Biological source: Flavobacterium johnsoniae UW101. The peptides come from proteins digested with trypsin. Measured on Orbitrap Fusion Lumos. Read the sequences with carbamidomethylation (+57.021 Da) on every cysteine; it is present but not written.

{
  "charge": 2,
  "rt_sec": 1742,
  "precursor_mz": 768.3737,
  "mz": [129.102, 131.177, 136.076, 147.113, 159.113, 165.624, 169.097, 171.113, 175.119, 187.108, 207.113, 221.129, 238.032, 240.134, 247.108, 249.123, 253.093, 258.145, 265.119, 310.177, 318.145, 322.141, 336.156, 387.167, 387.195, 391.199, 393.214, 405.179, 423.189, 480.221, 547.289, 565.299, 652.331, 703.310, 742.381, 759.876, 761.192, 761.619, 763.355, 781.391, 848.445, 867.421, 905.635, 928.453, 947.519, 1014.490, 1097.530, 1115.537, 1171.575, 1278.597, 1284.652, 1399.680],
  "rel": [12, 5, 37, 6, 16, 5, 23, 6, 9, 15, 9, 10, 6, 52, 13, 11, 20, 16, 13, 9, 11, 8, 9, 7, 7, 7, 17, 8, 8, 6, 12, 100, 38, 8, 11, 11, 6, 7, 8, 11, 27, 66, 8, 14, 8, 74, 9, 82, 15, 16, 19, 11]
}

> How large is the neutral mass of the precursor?
Neutral mass: 1534.733 Da; formula: (m/z − 1.00728) × 2.

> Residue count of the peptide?
14 residues long.

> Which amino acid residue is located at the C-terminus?
Lysine, written K.

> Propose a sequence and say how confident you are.
1. VSAYTFSQSPGTYK (prob. 99%)

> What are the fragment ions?
* 129.102 = y1-H2O
* 136.076 = imm Y
* 147.113 = y1
* 159.113 = a2
* 169.097 = b2-H2O
* 187.108 = b2
* 221.129 = int TF-CO
* 240.134 = b3-H2O
* 247.108 = int YT-H2O
* 249.123 = int TF
* 258.145 = b3
* 265.119 = int YT
* 310.177 = y2
* 318.145 = int AYT-H2O
* 322.141 = int SAY
* 336.156 = int AYT
* 393.214 = y3-H2O
* 423.189 = int SAYT
* 547.289 = y5-H2O
* 565.299 = y5
* 652.331 = y6
* 867.421 = y8
* 1014.490 = y9
* 1097.530 = y10-H2O
* 1115.537 = y10
* 1278.597 = y11

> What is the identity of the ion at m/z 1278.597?
m/z 1278.597 is y11: the last 11 residues (YTFSQSPGTYK), charge 1+.